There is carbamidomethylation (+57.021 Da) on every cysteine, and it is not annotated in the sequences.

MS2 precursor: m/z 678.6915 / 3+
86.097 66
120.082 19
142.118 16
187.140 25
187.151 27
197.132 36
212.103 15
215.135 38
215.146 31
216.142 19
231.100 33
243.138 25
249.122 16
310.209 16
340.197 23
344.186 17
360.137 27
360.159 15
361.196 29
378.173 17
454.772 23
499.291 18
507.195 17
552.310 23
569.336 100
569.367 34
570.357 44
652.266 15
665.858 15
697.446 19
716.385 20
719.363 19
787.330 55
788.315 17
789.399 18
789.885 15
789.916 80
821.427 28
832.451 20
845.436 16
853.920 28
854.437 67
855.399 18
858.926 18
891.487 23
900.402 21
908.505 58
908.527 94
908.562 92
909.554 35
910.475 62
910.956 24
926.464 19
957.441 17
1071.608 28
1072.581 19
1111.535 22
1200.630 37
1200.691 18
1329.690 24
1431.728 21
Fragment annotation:
- y5, 569.336
- y6, 697.446
- y8, 908.527
- y8++, 454.772
- y9, 1071.608
- y10, 1200.630
- y11, 1329.690
- y13++, 789.399
- y14++, 853.920
- y15++, 910.475
- b2, 215.135
- y5-NH3, 552.310
- b3-H2O, 310.209
- b14-H2O++, 821.427
- internal PNK, 340.197
- internal TEE, 360.137
- Imm-L/I, 86.097
- Imm-F, 120.082
What it could be:
1. LTIEFTEEYPNKPPTVR, 99%
Theoretical neutral mass: 2033.0470 Da
Share of listed intensity explained: 36%
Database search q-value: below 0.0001
Source protein: Ubiquitin-conjugating enzyme E2 A (UBE2A, P49459)
Precursor neutral mass: 2033.053 Da

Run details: Organism(s): Homo sapiens. Shotgun proteome profiling of a human induced pluripotent stem cell line using a long monolithic silica C18 column without prefractionation. Replicate injections were measured to build a protein database; no experimental comparison is designed. The sample: material: induced pluripotent stem cells; strain: 32R1-P32. Cleavage enzyme: trypsin. Tandem mass spectra were obtained on TripleTOF 5600.